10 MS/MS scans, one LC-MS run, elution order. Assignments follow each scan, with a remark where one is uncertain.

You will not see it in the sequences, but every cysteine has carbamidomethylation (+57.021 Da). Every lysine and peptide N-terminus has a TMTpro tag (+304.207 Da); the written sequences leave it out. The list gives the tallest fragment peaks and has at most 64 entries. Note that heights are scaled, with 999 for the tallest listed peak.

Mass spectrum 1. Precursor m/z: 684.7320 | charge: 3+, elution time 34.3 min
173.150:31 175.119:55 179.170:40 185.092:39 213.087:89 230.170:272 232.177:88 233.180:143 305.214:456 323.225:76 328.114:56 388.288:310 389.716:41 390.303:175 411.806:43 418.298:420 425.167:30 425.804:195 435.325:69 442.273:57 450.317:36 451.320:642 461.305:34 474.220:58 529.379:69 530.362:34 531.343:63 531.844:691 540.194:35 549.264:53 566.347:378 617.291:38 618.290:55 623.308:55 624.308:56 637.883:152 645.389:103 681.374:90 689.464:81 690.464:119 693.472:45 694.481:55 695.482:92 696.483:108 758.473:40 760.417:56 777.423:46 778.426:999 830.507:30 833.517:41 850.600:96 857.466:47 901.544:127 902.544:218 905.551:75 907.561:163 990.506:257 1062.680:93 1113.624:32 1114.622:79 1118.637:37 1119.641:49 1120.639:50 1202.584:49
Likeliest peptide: LKPDPDPDDK
Match confidence: 0.99
Peak identities: 185.092 internal PD-CO, 213.087 internal PD, 305.214 whole tag, 328.114 internal DPD, 389.716 y4++, 390.303 a1+, 418.298 b1+, 425.167 internal PDPD, 425.804 b2++, 451.320 y1+, 530.362 internal KP, 531.844 b4++, 540.194 internal PDPDD, 566.347 y2+, 637.883 b6++, 645.389 internal KPD, 681.374 y3+, 760.417 y4-H2O+, 778.426 y4+, 850.600 b2+, 990.506 y6+, 1062.680 b4+, 1202.584 y8+

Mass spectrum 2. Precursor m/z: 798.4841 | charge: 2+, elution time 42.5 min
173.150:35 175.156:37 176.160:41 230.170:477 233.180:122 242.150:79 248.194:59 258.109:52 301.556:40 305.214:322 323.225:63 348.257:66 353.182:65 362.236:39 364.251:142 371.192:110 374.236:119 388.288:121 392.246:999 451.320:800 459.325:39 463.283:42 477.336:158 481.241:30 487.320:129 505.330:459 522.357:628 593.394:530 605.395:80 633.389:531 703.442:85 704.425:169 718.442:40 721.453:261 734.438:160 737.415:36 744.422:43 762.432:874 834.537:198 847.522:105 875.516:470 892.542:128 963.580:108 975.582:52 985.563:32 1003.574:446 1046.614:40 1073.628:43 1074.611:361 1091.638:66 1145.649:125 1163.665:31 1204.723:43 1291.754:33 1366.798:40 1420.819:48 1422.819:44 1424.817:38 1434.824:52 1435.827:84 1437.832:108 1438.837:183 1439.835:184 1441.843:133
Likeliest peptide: SIQELQAAK
Match confidence: 0.99
Peak identities: 242.150 internal IQ, 258.109 internal QE, 305.214 whole tag, 353.182 internal IQE-H2O, 364.251 a1+, 371.192 internal IQE, 392.246 b1+, 451.320 y1+, 477.336 a2+, 487.320 b2-H2O+, 505.330 b2+, 522.357 y2+, 593.394 y3+, 605.395 a3+, 633.389 b3+, 703.442 y4-H2O+, 704.425 y4-NH3+, 721.453 y4+, 734.438 a4+, 744.422 b4-H2O+, 762.432 b4+, 834.537 y5+, 847.522 a5+, 875.516 b5+, 963.580 y6+, 975.582 a6+, 985.563 b6-H2O+, 1003.574 b6+, 1046.614 a7+, 1073.628 y7-H2O+, 1074.611 b7+, 1091.638 y7+, 1145.649 b8+, 1204.723 y8+

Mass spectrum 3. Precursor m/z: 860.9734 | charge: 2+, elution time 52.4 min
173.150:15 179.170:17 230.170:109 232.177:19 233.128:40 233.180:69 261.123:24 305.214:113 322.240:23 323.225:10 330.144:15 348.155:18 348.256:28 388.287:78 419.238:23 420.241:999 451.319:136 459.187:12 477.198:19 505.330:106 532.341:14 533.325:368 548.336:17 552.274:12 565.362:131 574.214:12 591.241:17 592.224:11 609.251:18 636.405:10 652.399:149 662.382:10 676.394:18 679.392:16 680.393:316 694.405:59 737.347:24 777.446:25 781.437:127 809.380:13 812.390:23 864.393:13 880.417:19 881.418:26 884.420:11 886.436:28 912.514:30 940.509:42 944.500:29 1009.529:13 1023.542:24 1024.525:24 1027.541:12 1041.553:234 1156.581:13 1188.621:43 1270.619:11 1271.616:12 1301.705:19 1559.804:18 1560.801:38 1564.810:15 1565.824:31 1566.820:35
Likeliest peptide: DIFPYSENK
Match confidence: 0.99
Peak identities: 233.128 internal PY-CO, 261.123 internal PY, 305.214 whole tag, 330.144 internal PYS-H2O, 348.155 internal PYS, 420.241 b1+, 451.319 y1+, 477.198 internal PYSE, 505.330 a2+, 533.325 b2+, 548.336 y2-NH3+, 565.362 y2+, 591.241 internal PYSEN, 652.399 a3+, 662.382 b3-H2O+, 676.394 y3-H2O+, 680.393 b3+, 694.405 y3+, 777.446 b4+, 781.437 y4+, 912.514 a5+, 940.509 b5+, 944.500 y5+, 1009.529 b6-H2O+, 1023.542 y6-H2O+, 1024.525 y6-NH3+, 1027.541 b6+, 1041.553 y6+, 1156.581 b7+, 1188.621 y7+, 1270.619 b8+, 1271.616 b8+ M+1, 1301.705 y8+

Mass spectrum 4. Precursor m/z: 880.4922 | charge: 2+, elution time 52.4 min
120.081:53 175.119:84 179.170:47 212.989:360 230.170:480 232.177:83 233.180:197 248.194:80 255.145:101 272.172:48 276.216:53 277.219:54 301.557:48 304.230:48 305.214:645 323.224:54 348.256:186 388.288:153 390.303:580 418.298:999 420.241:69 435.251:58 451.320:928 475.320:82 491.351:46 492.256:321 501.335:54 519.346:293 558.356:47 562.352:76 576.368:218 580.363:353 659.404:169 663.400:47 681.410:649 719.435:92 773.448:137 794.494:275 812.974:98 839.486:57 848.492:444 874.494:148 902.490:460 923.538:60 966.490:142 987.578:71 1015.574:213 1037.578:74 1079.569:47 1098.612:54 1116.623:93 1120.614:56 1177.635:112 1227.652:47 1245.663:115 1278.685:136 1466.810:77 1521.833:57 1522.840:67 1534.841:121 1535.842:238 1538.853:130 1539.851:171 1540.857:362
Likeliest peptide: LTGM[Oxidation]NEITEK
Match confidence: 0.99
Peak identities: 305.214 whole tag, 390.303 a1+, 418.298 b1+, 451.320 y1+, 491.351 a2+, 501.335 b2-H2O+, 519.346 b2+, 558.356 b3-H2O+, 562.352 y2-H2O+, 576.368 b3+, 580.363 y2+, 659.404 b4-CH4SO+, 663.400 y3-H2O+, 681.410 y3+, 773.448 b5-CH4SO+, 794.494 y4+, 848.492 precursor-CH4SO++, 902.490 b6-CH4SO+, 923.538 y5+, 966.490 b6+, 1015.574 b7-CH4SO+, 1037.578 y6+, 1079.569 b7+, 1116.623 b8-CH4SO+, 1120.614 y7-CH4SO+, 1177.635 y8-CH4SO+, 1245.663 b9-CH4SO+, 1278.685 y9-CH4SO+

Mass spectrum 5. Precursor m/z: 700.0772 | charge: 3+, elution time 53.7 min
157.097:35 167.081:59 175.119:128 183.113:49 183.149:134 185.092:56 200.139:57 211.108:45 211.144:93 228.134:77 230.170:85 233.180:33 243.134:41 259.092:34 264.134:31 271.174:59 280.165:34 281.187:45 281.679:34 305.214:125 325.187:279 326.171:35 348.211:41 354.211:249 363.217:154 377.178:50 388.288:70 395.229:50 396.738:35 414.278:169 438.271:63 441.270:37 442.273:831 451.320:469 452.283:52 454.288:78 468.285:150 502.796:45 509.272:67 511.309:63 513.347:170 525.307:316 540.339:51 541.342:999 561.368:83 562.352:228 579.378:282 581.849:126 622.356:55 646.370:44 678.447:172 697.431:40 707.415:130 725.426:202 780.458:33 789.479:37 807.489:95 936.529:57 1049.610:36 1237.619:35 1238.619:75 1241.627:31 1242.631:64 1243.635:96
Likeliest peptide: HVPSPLNLEEVQK
Match confidence: 0.99
Peak identities: 157.097 internal PS-CO, 167.081 internal PS-H2O, 183.149 internal PL-CO, 185.092 internal PS, 200.139 internal LN-CO, 211.144 internal PL, 228.134 internal LN, 243.134 internal LE, 259.092 internal EE, 271.174 b2++, 281.679 y2-NH3++, 305.214 whole tag, 325.187 internal PLN, 354.211 b4-H2O++, 363.217 b4++, 395.229 internal PSPL, 414.278 a1+, 438.271 internal PLNL, 442.273 b1+, 451.320 y1+, 468.285 b6++, 509.272 internal PSPLN, 513.347 a2+, 525.307 b7++, 541.342 b2+, 561.368 y2-H2O+, 562.352 y2-NH3+, 579.378 y2+, 581.849 b8++, 622.356 internal PSPLNL, 646.370 b9++, 678.447 y3+, 697.431 a4+, 707.415 b4-H2O+, 725.426 b4+, 789.479 y4-H2O+, 807.489 y4+, 936.529 y5+, 1049.610 b7+

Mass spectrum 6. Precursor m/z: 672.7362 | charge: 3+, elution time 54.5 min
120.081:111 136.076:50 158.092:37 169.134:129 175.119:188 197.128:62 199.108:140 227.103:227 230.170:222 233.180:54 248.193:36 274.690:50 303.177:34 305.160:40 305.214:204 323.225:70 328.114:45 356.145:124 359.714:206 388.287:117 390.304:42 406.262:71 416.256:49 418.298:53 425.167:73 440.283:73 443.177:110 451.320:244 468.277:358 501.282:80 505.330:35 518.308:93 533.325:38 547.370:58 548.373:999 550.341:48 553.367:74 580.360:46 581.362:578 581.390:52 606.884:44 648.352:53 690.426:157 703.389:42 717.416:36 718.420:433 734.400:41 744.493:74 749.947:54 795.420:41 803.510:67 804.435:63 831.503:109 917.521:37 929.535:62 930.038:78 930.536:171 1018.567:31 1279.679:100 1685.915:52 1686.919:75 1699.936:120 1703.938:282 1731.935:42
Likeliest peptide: KGGFTLTGQPVFR
Match confidence: 0.90
Peak identities: 120.081 imm(F), 158.092 y1-NH3+, 175.119 y1+, 305.160 y2-NH3+, 305.214 whole tag, 501.282 y4-NH3+, 518.308 y4+, 550.341 b5++, 606.884 b6++, 703.389 y6+, 749.947 b9++, 804.435 y7+, 917.521 y8+, 1018.567 y9+, 1279.679 y12+

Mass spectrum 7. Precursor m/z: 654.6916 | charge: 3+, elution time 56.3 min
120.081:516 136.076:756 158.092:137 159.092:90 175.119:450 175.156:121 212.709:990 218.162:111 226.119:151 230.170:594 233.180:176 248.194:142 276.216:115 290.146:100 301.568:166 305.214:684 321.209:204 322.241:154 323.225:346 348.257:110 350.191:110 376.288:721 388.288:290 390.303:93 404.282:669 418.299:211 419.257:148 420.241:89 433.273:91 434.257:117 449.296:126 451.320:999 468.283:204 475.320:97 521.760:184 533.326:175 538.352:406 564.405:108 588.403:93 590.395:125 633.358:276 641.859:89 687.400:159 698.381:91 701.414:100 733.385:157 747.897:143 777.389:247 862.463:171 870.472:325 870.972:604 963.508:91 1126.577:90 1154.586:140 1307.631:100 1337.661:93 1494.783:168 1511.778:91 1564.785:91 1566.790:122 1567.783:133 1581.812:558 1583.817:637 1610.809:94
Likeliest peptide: VM[Oxidation]EAFEQAERK
Match confidence: 0.90
Peak identities: 120.081 imm(F), 305.214 whole tag, 376.288 a1+, 404.282 b1+, 451.320 y1+, 468.283 y5++, 590.395 y2-NH3+, 633.358 precursor-CH4SO+++, 641.859 y8++, 687.400 b4-CH4SO+, 733.385 b4-H2O+, 963.508 b6-CH4SO+, 1494.783 y10-CH4SO+

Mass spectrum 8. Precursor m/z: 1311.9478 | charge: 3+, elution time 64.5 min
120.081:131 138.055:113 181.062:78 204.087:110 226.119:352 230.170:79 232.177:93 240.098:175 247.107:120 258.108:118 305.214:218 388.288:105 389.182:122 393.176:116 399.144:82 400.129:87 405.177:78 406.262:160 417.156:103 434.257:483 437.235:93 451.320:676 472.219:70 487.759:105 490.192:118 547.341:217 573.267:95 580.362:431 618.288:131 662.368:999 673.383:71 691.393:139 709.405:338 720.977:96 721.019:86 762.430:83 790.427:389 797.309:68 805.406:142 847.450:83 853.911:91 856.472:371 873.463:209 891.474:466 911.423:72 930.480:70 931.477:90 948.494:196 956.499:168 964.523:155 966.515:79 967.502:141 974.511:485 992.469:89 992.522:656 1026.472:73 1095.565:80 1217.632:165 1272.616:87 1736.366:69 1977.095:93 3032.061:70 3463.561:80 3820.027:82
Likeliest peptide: ELDQTTPQYM[Oxidation]ENMEQVFEQCQQFEEK
Match confidence: 0.55
Other contenders: ELDQTTPQYMENM[Oxidation]EQVFEQCQQFEEK - 0.35
Peak identities (top candidate): 120.081 imm(F), 226.119 internal PQ, 240.098 internal EQ-H2O, 258.108 internal EQ, 305.214 whole tag, 389.182 internal PQY, 405.177 internal FEQ, 406.262 a1+, 417.156 internal QCQ, 434.257 b1+, 451.320 y1+, 547.341 b2+, 580.362 y2+, 662.368 b3+, 691.393 y3-H2O+, 709.405 y3+, 762.430 a4+, 790.427 b4+, 856.472 y4+, 873.463 b5-H2O+, 891.474 b5+, 964.523 a6+, 966.515 y5-H2O+, 967.502 y5-NH3+, 974.511 b6-H2O+, 992.522 b6+, 1095.565 y6-NH3+, 1217.632 b8+, 1272.616 y7+

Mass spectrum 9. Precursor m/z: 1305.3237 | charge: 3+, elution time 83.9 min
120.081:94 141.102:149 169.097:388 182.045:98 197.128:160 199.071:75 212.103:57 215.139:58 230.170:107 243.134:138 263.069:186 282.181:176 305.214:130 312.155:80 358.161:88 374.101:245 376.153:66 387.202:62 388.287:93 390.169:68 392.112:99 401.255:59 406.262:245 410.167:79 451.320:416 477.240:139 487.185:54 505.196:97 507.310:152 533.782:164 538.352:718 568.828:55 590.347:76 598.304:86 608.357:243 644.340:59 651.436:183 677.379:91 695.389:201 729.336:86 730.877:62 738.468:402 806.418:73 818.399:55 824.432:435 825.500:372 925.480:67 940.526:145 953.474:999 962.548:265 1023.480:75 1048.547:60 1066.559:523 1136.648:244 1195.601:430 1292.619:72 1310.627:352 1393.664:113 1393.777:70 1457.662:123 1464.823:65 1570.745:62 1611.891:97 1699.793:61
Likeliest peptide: TTTSEELEDM[Oxidation]LESGNPAIFASGIIM[Oxidation]DSSISK
Match confidence: 0.99
Peak identities: 120.081 imm(F), 141.102 internal PA-CO, 169.097 internal PA, 212.103 internal NP, 215.139 internal EL-CO, 243.134 internal EL, 263.069 internal DM[Oxidation], 282.181 internal PAI, 305.214 whole tag, 358.161 internal LED, 374.101 internal EDM[Oxidation]-H2O, 376.153 internal DM[Oxidation]L, 390.169 internal M[Oxidation]LE, 392.112 internal EDM[Oxidation], 406.262 b1+, 451.320 y1+, 505.196 internal LEDM[Oxidation], 507.310 b2+, 538.352 y2+, 590.347 b3-H2O+, 608.357 b3+, 651.436 y3+, 677.379 b4-H2O+, 695.389 b4+, 738.468 y4+, 806.418 b5-H2O+, 824.432 b5+, 825.500 y5+, 925.480 a6+, 940.526 y6+, 953.474 b6+, 1048.547 b7-H2O+, 1066.559 b7+, 1136.648 y8-CH4SO+, 1195.601 b8+, 1292.619 b9-H2O+, 1310.627 b9+, 1393.664 b10-CH4SO+, 1393.777 y11-CH4SO+, 1457.662 b10+, 1464.823 y12-CH4SO+, 1570.745 b11+, 1611.891 y13-CH4SO+, 1699.793 b12+

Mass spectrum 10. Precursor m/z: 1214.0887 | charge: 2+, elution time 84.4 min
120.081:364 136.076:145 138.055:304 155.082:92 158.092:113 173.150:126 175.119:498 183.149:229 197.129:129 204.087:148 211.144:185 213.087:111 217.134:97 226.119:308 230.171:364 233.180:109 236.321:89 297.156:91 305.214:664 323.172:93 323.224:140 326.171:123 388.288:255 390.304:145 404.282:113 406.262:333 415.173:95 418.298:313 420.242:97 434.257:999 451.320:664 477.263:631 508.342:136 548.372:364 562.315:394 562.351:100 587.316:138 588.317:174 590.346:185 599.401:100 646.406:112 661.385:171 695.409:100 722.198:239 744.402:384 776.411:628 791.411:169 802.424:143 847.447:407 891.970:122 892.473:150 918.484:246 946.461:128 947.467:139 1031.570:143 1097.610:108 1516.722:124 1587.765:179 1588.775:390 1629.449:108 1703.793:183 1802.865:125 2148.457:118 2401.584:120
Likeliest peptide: EQVDAALGAEEM[Oxidation]VEMLTDR
Match confidence: 0.45
Other contenders: EQVDAALGAEEMVEM[Oxidation]LTDR - 0.45
Peak identities (top candidate): 158.092 y1-NH3+, 175.119 y1+, 305.214 whole tag, 406.262 a1+, 434.257 b1+, 562.315 b2+, 661.385 b3+, 776.411 b4+, 847.447 b5+, 918.484 b6+, 946.461 y8-CH4SO+, 947.467 y8-CH4SO+ M+1, 1031.570 b7+, 1516.722 y14-CH4SO+, 1587.765 y15-CH4SO+

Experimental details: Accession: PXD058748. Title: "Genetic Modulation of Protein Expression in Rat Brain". This one is from Rattus norvegicus. The sample: material: whole brain. Protease: trypsin. Instrument: Orbitrap Fusion, HCD.